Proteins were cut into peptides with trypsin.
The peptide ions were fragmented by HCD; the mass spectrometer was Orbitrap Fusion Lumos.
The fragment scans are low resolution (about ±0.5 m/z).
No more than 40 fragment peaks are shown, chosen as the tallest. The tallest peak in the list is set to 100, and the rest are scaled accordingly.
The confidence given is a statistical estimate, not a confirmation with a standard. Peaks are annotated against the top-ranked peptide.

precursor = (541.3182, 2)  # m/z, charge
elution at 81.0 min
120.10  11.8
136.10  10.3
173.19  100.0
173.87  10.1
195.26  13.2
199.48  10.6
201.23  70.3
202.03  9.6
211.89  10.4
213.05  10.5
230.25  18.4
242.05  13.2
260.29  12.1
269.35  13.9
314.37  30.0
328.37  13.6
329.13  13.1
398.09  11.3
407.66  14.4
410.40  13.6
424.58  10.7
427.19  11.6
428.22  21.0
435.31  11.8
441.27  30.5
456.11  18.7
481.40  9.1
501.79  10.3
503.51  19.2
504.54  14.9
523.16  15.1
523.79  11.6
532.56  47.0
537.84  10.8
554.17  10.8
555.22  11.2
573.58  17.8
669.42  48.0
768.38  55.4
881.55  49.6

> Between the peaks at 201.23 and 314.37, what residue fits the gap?
A difference of 113.14 is observed; it matches leucine or isoleucine (L/I), residue mass 113.08.

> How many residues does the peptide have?
Residue count: 9.

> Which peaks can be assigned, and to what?
y2 +LK = 260.29 | y5 +DFF = 669.42 | y6 +V = 768.38 | y7 +L = 881.55 | y7++ = 441.27 | b2 +SL = 201.23 | b3 +L = 314.37 | a2 = 173.19 | precursor-H2O++ = 532.56 | immonium F = 120.10

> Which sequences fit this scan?
1. SLLVDFFLK (0.99)

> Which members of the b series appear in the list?
b2 and b3.

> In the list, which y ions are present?
y2, y5, y6 and y7.